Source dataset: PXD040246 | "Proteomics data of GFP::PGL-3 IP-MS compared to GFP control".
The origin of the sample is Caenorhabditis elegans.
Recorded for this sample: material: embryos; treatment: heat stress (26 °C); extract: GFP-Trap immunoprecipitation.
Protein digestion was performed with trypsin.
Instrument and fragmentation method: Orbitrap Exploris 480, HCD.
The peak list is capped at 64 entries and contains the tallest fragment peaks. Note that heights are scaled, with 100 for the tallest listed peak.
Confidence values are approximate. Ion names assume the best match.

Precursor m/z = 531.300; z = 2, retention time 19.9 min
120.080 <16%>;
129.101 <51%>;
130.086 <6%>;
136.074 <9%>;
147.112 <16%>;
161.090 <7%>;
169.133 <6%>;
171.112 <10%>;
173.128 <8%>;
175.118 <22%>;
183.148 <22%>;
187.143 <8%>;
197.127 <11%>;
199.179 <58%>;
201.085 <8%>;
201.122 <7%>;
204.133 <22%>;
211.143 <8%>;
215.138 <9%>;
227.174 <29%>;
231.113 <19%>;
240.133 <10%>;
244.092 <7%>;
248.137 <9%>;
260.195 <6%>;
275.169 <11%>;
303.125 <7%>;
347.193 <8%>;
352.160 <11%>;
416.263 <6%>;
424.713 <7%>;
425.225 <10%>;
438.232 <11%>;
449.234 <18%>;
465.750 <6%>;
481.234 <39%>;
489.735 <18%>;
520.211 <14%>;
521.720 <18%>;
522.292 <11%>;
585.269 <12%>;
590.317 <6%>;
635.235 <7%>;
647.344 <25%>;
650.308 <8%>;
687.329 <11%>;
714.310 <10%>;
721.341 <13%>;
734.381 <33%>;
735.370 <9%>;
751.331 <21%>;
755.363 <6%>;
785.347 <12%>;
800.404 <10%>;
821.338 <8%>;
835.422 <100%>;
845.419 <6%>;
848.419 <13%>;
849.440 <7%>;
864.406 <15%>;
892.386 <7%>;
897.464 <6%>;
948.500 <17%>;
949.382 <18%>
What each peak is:
m/z 175.118: y1
m/z 199.179: a2
m/z 227.174: b2
m/z 416.263: y3
m/z 465.750: y9-18(2+)
m/z 522.292: prec-18(2+)
m/z 590.317: y5
m/z 647.344: y6
m/z 734.381: y7
m/z 835.422: y8
m/z 948.500: y9
Proposed peptide: ILTSGSSLQR (prob. 0.99)
Mods: none; Elemental formula: C44H80N14O16; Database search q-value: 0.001; Precursor neutral mass: 1060.585 Da; Order not shown by the fragments: L8-Q9